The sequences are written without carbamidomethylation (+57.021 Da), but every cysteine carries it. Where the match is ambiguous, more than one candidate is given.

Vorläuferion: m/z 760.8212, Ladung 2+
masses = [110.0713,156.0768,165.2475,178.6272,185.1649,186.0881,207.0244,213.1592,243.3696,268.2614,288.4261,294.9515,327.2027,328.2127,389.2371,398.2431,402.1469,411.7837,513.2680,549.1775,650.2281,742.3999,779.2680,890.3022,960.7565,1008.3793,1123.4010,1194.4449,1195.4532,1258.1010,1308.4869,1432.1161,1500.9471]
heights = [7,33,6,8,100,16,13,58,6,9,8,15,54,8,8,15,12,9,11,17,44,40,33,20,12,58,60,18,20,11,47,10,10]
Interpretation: VLNADTQETM[+15.9949]MDH [80%]; else VLNADTQETMM[+15.9949]DH [15%]
Localization is not certain.
Measured neutral mass: 1519.628 Da
Peak assignments (top candidate):
ion	m/z
imm H	110.0713
y1	156.0768
a2	185.1649
internal NA	186.0881
b2	213.1592
b3	327.2027
b4	398.2431
y3	402.1469
b5	513.2680
y4	549.1775
y5	650.2281
y6	779.2680
y7-NH3	890.3022
y8	1008.3793
y9	1123.4010
y10	1194.4449
y10+i	1195.4532
y11	1308.4869

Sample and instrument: Source organism: Homo sapiens. The peptide ions were fragmented by HCD.